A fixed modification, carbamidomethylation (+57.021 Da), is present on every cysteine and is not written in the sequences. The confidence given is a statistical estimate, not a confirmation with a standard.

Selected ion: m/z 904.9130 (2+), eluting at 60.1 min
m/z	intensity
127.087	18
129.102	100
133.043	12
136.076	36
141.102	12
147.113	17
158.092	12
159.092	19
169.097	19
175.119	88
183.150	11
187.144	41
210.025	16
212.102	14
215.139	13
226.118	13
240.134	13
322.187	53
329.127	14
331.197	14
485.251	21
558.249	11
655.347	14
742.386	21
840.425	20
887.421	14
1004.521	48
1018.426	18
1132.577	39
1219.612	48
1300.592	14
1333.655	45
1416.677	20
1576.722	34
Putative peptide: APCM(+15.99)NSQVYSGIFYR (prob. 99%)
Modifications: oxidation on M4
Explained intensity: 50%
Species: Dreissena polymorpha
Fragment annotation:
127.087	18	?
129.102	100	?
133.043	12	imm(C(cam))
136.076	36	imm(Y)
141.102	12	a(2)
147.113	17	?
158.092	12	y(1)-NH3
159.092	19	?
169.097	19	b(2)
175.119	88	y(1)
183.150	11	?
187.144	41	?
210.025	16	?
212.102	14	?
215.139	13	?
226.118	13	?
240.134	13	?
322.187	53	?
329.127	14	b(3)
331.197	14	?
485.251	21	y(3)
558.249	11	?
655.347	14	?
742.386	21	y(6)
840.425	20	?
887.421	14	?
1004.521	48	y(8)
1018.426	18	?
1132.577	39	y(9)
1219.612	48	y(10)
1300.592	14	?
1333.655	45	y(11)
1416.677	20	?
1576.722	34	y(13)-CH4SO

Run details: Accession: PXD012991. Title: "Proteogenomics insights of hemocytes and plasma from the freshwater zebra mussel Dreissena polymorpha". The material is from Dreissena polymorpha. The protease used was trypsin. Source instrument: Q Exactive.